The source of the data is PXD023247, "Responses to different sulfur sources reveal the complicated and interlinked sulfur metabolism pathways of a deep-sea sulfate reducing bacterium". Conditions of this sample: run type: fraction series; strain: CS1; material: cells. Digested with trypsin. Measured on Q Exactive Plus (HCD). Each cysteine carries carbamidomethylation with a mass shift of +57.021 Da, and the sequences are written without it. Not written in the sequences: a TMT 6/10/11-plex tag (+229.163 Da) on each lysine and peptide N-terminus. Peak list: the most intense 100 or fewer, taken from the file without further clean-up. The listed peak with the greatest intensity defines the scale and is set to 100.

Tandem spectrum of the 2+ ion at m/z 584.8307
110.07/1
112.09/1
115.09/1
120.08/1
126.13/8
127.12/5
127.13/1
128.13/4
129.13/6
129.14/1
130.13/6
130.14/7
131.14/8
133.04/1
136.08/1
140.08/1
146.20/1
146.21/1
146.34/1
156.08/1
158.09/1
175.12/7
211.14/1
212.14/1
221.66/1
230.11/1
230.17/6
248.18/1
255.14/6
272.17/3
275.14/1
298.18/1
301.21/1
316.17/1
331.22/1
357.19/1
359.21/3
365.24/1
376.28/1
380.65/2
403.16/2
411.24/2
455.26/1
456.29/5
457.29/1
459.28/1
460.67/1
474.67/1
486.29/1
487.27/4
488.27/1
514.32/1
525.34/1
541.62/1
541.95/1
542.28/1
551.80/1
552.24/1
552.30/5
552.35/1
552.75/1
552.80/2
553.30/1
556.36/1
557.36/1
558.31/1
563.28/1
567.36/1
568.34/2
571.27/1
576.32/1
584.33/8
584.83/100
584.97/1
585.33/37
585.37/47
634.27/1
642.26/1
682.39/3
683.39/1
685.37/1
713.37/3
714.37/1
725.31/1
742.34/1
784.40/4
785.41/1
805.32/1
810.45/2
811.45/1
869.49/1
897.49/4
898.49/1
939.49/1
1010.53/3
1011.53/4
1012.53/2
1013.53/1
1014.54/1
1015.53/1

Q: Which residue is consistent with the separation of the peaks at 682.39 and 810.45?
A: Gap of 128.06 observed, consistent with residue mass 128.06 for glutamine (Q).

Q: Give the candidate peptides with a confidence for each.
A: EQPEALPR (99%)

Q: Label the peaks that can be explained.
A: 112.09 imm. R-NH3, 126.13 tag reporter, 127.12 tag reporter, 127.13 tag reporter, 128.13 tag reporter, 129.13 tag reporter, 129.14 tag reporter, 130.13 tag reporter, 130.14 tag reporter, 131.14 tag reporter, 158.09 y1-NH3, 175.12 y1, 230.17 tag ion, 255.14 y2-NH3, 272.17 y2, 331.22 a1, 359.21 b1, 456.29 y4, 457.29 y4 M+1, 459.28 a2, 487.27 b2, 488.27 b2 M+1, 576.32 precursor-NH3++, 584.83 precursor++, 585.33 precursor++ M+1, 682.39 y6, 683.39 y6 M+1, 685.37 a4, 713.37 b4, 714.37 b4 M+1, 784.40 b5, 785.41 b5 M+1, 810.45 y7, 811.45 y7 M+1, 869.49 a6, 897.49 b6, 898.49 b6 M+1

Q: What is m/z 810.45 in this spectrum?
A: The signal at m/z 810.45 corresponds to y7, namely the last 7 residues (QPEALPR), charge 1+.

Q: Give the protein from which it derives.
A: Mechanosensitive ion channel (E8L03_16900, A0ABX6NLC2), residues 336 to 343 (shared; other genes: 1).

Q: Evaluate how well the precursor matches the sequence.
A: The error is +1.5 ppm, given a calculated m/z of 584.8298.